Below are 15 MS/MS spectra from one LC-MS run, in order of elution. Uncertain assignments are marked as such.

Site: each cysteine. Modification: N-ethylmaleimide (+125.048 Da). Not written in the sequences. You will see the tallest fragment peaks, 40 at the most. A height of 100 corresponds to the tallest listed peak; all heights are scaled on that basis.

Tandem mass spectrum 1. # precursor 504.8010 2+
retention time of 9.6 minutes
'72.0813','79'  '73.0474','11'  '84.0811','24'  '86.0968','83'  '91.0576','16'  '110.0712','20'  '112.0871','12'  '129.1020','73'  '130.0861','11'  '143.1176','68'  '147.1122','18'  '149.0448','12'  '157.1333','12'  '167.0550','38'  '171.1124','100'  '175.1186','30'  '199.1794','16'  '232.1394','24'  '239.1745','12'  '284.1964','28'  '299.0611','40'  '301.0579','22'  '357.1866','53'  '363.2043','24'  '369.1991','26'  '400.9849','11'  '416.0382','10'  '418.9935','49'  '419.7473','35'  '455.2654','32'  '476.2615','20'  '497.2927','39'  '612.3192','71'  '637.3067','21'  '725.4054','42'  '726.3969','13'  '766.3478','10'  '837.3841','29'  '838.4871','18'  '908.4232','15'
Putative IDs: {"VALIDKHGR": "confident"}
Cleavages seen: 8 of 8
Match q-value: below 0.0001
From protein: Acyl-CoA synthetase family member 3 (Acsf3, D3ZUX7)
Assigned peaks: 171.1124 b2, 86.0968 imm. L/I, 72.0813 imm. V, 612.3192 y5, 143.1176 a2, 725.4054 y6, 497.2927 y4, 419.7473 y7++, 455.2654 y8++, 175.1186 y1, 284.1964 b3, 369.1991 y3, 232.1394 y2, 84.0811 imm. K-NH3, 363.2043 y6++, 110.0712 imm. H, 838.4871 y7, 112.0871 imm. R-NH3
Likely co-fragmented peptide: VAAENQYGR, 2+, precursor 504.25. Ions: 637.3067 y5, 766.3478 y6, 837.3841 y7, 908.4232 y8

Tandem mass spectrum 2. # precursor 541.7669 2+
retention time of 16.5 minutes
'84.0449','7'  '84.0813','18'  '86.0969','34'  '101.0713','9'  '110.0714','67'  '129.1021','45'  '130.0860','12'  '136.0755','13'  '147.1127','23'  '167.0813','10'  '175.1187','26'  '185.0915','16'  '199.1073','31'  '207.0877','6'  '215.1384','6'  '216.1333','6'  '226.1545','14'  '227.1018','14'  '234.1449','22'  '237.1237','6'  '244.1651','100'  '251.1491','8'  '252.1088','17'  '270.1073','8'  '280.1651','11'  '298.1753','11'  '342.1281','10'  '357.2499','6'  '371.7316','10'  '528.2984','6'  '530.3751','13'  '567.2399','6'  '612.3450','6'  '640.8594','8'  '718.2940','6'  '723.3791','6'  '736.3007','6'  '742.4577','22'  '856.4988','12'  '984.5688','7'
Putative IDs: {"HNYYASISK": "confident"}
Cleavages seen: 4 of 8
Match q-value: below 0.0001
From protein: Phosphoglycerate mutase 2 (Pgam2, P16290)
Assigned peaks: 110.0714 imm. H, 129.1021 y1-H2O, 86.0969 imm. L/I, 147.1127 y1, 234.1449 y2, 84.0813 imm. K-NH3, 252.1088 b2, 136.0755 imm. Y, 130.0860 y1-NH3, 718.2940 b6-H2O, 216.1333 y2-H2O, 736.3007 b6

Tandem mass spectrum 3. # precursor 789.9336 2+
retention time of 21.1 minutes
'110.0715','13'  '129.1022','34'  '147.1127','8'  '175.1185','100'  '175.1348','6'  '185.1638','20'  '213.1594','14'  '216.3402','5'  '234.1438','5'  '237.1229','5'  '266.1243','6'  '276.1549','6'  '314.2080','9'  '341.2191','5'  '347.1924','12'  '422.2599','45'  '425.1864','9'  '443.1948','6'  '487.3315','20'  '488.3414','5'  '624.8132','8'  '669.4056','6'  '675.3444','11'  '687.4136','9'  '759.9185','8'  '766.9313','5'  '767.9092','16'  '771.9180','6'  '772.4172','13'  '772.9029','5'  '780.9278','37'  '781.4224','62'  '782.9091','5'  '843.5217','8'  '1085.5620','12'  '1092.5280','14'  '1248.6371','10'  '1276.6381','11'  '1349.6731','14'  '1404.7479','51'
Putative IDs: {"LVTYGSDRAEALKR": "confident"}
Cleavages seen: 7 of 13
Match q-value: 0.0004
From protein: Propionyl-CoA carboxylase alpha chain, mitochondrial (Pcca, P14882)
Assigned peaks: 175.1185 y1, 781.4224 prec-NH3++, 1404.7479 b13, 422.2599 y7++, 780.9278 prec-H2O++, 185.1638 a2, 487.3315 y4, 1349.6731 y12-NH3, 213.1594 b2, 1092.5280 b10, 1085.5620 y10-NH3, 1276.6381 b12, 675.3444 y12-NH3++, 1248.6371 y11-NH3, 687.4136 y6, 314.2080 b3, 843.5217 y7, 624.8132 y11-NH3++, 669.4056 y6-H2O

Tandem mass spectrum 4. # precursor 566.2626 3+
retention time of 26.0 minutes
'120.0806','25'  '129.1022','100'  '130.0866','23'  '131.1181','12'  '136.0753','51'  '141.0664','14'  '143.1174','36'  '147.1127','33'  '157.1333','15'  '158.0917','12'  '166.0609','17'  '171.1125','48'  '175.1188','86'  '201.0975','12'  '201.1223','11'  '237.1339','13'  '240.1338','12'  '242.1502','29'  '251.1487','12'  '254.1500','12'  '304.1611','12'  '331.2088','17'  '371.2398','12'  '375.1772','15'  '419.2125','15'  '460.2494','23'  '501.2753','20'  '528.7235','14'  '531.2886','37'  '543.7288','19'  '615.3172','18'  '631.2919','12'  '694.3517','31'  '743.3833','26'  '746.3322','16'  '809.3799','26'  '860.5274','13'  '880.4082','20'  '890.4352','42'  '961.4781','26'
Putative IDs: {"NKTSEDAAADYAEGVR": "confident"}
Cleavages seen: 8 of 15
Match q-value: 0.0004
Assigned peaks: 175.1188 y1, 136.0753 imm. Y, 531.2886 y5, 694.3517 y6, 809.3799 y7, 460.2494 y4, 880.4082 y8, 331.2088 y3, 746.3322 b7, 158.0917 y1-NH3

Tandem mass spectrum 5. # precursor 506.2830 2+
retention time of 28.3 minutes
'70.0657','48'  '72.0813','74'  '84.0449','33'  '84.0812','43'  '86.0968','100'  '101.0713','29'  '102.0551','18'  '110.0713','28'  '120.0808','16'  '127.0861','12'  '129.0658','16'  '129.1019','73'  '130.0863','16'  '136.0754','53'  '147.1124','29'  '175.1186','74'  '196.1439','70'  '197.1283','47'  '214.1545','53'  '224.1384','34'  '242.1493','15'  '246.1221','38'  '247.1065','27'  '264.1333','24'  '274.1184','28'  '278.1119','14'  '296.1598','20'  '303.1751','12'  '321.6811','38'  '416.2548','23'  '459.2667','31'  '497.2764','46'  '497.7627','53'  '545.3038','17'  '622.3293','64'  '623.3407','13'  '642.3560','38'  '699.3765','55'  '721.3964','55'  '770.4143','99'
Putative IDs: {"QLAGPELQR": "confident"}
Cleavages seen: 6 of 8
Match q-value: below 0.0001
From protein: Peptide deformylase (Pdf, F1LVY9)
Assigned peaks: 86.0968 imm. L/I, 770.4143 y7, 175.1186 y1, 699.3765 y6, 214.1545 a2, 70.0657 imm. P, 497.2764 prec-H2O++, 321.6811 y5++, 642.3560 y5, 224.1384 b2-H2O, 84.0449 imm. E-H2O, 101.0713 a1, 296.1598 b3-NH3, 102.0551 imm. E, 545.3038 y4, 129.0658 AG internal, 242.1493 b2, 303.1751 y2

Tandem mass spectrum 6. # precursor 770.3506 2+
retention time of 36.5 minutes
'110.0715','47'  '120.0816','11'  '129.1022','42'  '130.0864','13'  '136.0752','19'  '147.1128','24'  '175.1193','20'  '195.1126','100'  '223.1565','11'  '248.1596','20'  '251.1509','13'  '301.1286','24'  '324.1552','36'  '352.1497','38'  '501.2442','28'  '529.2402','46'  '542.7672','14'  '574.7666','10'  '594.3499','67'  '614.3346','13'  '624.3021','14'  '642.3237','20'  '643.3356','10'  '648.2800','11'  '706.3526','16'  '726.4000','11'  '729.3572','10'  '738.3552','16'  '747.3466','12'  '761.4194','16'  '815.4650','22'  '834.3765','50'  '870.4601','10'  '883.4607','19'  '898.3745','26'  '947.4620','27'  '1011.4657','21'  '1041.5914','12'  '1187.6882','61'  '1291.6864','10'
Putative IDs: {"LDYHISVQDM[Oxidation]M[Oxidation]R": "fairly confident"}
Cleavages seen: 5 of 11
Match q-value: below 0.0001
From protein: ATP synthase peripheral stalk subunit b, mitochondrial (Atp5pb, P19511)
Assigned peaks: 834.3765 y7-CH4SO, 110.0715 imm. H, 529.2402 b4, 501.2442 a4, 947.4620 y8-CH4SO, 898.3745 y7, 1011.4657 y8, 642.3237 b5, 175.1193 y1, 136.0752 imm. Y, 738.3552 prec-CH4SO++, 542.7672 y9-CH4SO++, 614.3346 a5, 747.3466 y6-CH4SO, 648.2800 y5-CH4SO, 729.3572 b6, 574.7666 y9++

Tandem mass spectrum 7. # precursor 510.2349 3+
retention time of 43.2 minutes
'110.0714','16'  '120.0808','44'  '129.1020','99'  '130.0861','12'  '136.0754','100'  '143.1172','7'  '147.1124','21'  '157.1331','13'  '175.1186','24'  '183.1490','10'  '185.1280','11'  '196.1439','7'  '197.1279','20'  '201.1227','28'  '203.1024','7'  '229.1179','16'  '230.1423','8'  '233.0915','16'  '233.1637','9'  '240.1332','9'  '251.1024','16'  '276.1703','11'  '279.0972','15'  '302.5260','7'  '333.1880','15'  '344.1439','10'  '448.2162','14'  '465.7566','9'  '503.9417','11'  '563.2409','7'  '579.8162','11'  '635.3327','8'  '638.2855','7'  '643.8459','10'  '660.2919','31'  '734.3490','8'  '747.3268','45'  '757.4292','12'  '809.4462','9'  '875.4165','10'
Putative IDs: {"YDLDFKSPDDASR": "confident"}
Cleavages seen: 8 of 12
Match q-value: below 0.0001
Assigned peaks: 136.0754 imm. Y, 747.3268 y7, 120.0808 imm. F, 660.2919 y6, 201.1227 DL-CO internal, 175.1186 y1, 229.1179 DL internal, 251.1024 a2, 279.0972 b2, 333.1880 y3, 448.2162 y4, 276.1703 FK internal, 875.4165 y8, 344.1439 DLD internal, 563.2409 y5

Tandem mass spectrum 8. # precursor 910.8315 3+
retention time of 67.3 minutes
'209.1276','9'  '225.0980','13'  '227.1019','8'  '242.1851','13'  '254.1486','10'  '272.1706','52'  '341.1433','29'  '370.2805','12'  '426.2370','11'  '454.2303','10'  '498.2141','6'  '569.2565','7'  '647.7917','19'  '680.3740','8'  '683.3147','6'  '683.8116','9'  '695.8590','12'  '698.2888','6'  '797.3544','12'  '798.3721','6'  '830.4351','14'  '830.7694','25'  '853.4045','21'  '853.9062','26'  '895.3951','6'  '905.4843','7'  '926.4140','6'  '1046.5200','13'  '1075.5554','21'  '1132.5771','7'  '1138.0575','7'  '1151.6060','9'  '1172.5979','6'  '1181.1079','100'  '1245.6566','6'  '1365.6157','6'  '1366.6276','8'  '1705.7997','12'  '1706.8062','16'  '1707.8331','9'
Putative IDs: {"KLKPNPSLLFSDVYQEMPAQLRR": "tentative"}
Assigned peaks: 1181.1079 y20++, 830.7694 y21+++ isotope, 1075.5554 y18++, 830.4351 y21+++, 242.1851 b2, 370.2805 b3, 695.8590 y11++, 1132.5771 y19++, 1172.5979 y20-NH3++

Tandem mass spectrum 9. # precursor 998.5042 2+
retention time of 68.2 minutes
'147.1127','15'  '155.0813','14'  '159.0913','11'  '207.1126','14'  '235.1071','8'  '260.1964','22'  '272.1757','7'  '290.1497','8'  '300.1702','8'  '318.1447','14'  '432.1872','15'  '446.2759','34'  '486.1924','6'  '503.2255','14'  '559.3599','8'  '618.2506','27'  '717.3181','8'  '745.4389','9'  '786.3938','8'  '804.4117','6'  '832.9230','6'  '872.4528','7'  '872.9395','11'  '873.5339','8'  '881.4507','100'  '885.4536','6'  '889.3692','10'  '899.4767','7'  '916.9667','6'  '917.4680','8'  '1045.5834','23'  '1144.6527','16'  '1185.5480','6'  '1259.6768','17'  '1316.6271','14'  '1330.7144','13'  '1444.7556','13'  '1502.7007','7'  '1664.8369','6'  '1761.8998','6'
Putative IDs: {"YAPGYNADVGDKWIWLK": "confident"}
Cleavages seen: 15 of 16
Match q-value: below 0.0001
Assigned peaks: 881.4507 y15++, 446.2759 y3, 618.2506 PGYNAD internal, 1045.5834 y8, 260.1964 y2, 1259.6768 y10, 1144.6527 y9, 147.1127 y1, 432.1872 PGYN internal, 207.1126 a2, 318.1447 PGY internal, 155.0813 PG internal, 503.2255 PGYNA internal, 1330.7144 y11, 1444.7556 y12, 872.9395 y15-NH3++, 159.0913 imm. W, 745.4389 y5, 559.3599 y4, 917.4680 y16++ isotope, 300.1702 WI internal, 873.5339 y6, 235.1071 b2, 872.4528 y15-H2O++, 272.1757 WI-CO internal, 832.9230 y14++, 1761.8998 y15, 916.9667 y16++, 804.4117 y13++, 1664.8369 y14

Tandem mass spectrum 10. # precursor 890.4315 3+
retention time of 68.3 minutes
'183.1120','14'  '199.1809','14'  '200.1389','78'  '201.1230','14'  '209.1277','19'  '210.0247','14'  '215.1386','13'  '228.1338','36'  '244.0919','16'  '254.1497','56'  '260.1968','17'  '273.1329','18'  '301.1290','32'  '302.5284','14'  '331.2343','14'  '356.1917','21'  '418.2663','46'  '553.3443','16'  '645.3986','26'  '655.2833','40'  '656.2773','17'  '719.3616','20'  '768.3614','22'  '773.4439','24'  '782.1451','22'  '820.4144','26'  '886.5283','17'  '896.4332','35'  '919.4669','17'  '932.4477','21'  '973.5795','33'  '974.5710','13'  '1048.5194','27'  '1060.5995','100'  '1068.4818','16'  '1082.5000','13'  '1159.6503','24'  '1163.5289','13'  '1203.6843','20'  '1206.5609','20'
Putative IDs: {"NIQTSGFEDQNEM[Oxidation]VSSLQNISALK": "fairly confident"}
Cleavages seen: 11 of 23
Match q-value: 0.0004
From protein: Dystrophin (Dmd, P11530)
Assigned peaks: 1060.5995 y10, 200.1389 a2, 418.2663 y4, 228.1338 b2, 973.5795 y9, 645.3986 y6, 773.4439 y7, 1159.6503 y11, 356.1917 b3, 886.5283 y8, 260.1968 y2, 244.0919 DQ internal, 201.1230 y4-NH3++, 331.2343 y3

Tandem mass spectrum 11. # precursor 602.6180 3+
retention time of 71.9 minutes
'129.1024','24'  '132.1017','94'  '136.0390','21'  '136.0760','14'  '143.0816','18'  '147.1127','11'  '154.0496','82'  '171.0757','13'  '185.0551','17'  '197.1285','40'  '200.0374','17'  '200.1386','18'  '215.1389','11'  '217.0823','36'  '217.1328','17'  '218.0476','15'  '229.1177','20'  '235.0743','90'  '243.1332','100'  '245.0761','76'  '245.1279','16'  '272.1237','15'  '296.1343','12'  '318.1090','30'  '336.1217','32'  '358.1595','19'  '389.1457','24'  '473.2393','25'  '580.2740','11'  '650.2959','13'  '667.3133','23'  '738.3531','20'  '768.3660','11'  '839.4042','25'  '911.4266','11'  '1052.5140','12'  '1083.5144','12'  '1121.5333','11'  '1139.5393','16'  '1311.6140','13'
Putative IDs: {"SM[Oxidation]TASGNLGHTPFLDEL": "tentative"}
Assigned peaks: 243.1332 y2-H2O, 132.1017 y1, 235.0743 b2, 336.1217 b3, 318.1090 b3-H2O, 473.2393 PFLD internal, 389.1457 b4-H2O, 358.1595 y3-H2O, 272.1237 b3-CH4SO, 650.2959 b13-H2O++, 171.0757 b2-CH4SO, 296.1343 GHT internal

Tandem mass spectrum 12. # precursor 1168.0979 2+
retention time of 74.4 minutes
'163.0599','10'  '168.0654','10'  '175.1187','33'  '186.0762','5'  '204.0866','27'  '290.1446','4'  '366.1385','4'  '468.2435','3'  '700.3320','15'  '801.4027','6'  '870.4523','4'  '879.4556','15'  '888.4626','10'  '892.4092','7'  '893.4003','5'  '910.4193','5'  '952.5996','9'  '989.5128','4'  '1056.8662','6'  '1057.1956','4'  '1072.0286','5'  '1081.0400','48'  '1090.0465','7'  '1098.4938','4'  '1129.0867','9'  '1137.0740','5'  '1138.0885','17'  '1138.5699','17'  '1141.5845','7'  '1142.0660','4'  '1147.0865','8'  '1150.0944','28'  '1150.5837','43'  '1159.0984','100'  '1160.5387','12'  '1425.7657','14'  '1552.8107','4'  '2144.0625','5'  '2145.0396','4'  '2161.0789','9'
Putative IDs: {"TVFPDAIIIRPSDMFGREDR": "tentative"}
Assigned peaks: 1159.0984 prec-H2O++, 1081.0400 b19++, 175.1187 y1, 879.4556 y15-H2O++, 1425.7657 b13, 888.4626 y15++, 2161.0789 b19, 892.4092 y7-H2O, 1072.0286 b19-H2O++, 910.4193 y7, 2144.0625 b19-NH3, 893.4003 y7-NH3, 290.1446 y2

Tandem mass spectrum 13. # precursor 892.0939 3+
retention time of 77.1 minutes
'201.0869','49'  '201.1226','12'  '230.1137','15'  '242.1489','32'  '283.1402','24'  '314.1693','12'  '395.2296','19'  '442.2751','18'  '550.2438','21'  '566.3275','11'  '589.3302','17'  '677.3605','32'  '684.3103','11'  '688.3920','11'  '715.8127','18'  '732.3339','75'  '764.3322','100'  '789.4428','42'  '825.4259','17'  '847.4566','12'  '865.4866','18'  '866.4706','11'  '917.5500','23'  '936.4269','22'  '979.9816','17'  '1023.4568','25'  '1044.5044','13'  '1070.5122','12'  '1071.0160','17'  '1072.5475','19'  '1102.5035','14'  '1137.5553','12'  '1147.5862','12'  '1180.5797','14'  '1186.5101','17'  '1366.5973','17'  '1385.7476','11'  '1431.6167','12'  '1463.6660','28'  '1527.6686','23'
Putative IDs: {"LQTQPPSLPGQPPM[Oxidation]YSGTIDCFR": "fairly confident"}
Cleavages seen: 9 of 22
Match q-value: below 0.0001
From protein: Mitochondrial carnitine/acylcarnitine carrier protein (Slc25a20, P97521)
Assigned peaks: 764.3322 y12++, 732.3339 y12-CH4SO++, 242.1489 b2, 1463.6660 y12-CH4SO, 1023.4568 y8, 283.1402 PGQ internal, 1527.6686 y12, 936.4269 y7, 550.2438 y3, 395.2296 PPSL internal, 715.8127 y11++, 865.4866 b8, 1071.0160 y19-CH4SO++ isotope, 1186.5101 y9, 1102.5035 y19++, 847.4566 b8-H2O, 1070.5122 y19-CH4SO++

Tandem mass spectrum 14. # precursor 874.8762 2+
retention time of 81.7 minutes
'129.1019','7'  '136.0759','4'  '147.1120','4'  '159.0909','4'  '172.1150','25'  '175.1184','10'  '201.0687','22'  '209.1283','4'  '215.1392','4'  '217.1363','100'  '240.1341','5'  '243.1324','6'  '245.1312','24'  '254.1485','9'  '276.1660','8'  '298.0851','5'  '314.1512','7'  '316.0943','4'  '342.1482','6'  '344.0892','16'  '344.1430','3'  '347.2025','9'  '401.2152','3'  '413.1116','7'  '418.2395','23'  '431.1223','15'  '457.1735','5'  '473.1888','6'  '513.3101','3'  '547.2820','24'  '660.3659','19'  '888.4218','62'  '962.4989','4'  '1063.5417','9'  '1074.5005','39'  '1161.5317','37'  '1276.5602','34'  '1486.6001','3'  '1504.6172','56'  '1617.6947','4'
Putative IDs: {"MLCDSWCIEAATR": "confident"}
Cleavages seen: 12 of 12
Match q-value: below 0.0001
From protein: Very long-chain specific acyl-CoA dehydrogenase, mitochondrial (Acadvl, P45953)
Assigned peaks: 217.1363 a2, 888.4218 y7, 1504.6172 y11, 1074.5005 y8, 1161.5317 y9, 1276.5602 y10, 245.1312 b2, 547.2820 y5, 418.2395 y4, 660.3659 y6, 344.0892 CD internal, 431.1223 CDS internal, 175.1184 y1, 347.2025 y3, 276.1660 y2, 413.1116 CDS-H2O internal, 314.1512 LC-CO internal, 473.1888 b3, 243.1324 IE internal, 342.1482 LC internal, 457.1735 LCD internal, 215.1392 IE-CO internal, 1617.6947 y12, 159.0909 imm. W, 316.0943 CD-CO internal, 1486.6001 y11-H2O, 401.2152 y4-NH3

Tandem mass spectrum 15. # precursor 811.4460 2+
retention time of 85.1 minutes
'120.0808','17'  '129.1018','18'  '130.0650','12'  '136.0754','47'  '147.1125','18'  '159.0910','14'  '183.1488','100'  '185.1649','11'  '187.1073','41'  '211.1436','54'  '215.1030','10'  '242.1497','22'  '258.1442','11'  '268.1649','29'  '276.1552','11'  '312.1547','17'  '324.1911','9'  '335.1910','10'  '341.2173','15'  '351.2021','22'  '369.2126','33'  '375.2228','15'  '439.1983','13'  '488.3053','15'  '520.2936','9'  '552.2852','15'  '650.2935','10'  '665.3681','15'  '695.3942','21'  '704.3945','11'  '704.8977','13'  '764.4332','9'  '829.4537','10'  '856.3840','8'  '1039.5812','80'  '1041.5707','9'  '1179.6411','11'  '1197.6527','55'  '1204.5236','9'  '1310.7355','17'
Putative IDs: {"DVPLGTPLCIIVEK": "confident"}
Cleavages seen: 9 of 13
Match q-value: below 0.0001
From protein: Dihydrolipoyllysine-residue acetyltransferase component of pyruvate dehydrogenase complex, mitochondrial (Dlat, P08461)
Assigned peaks: 183.1488 PL-CO internal, 1039.5812 y8, 1197.6527 y10, 211.1436 PL internal, 187.1073 a2, 369.2126 PLGT internal, 268.1649 PLG internal, 695.3942 y12-H2O++, 129.1018 y1-H2O, 147.1125 y1, 312.1547 b3, 1310.7355 y11, 488.3053 y4, 375.2228 y3, 552.2852 PLCI internal, 665.3681 PLCII internal, 439.1983 PLC internal, 704.8977 y12++ isotope, 276.1552 y2, 258.1442 y2-H2O, 704.3945 y12++, 1179.6411 y10-H2O, 829.4537 y6, 215.1030 b2, 520.2936 y8++, 764.4332 PLCIIV internal
Likely co-fragmented peptide: GALVLGYEGWLAGYQMNFETSK, 3+, precursor 812.06. Ions: 242.1497 b3, 335.1910 y3, 341.2173 b4, 856.3840 y7, 1204.5236 y10

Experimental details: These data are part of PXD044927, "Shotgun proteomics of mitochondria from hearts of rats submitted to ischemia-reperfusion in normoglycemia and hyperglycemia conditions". This one is from Rattus norvegicus. Sample details: material: cardiac mitochondria; treatment: ex vivo ischemia-reperfusion; medium: hyperglycemic Krebs-Henseleit buffer. Cleavage enzyme: trypsin. Tandem mass spectra were obtained on Q Exactive HF.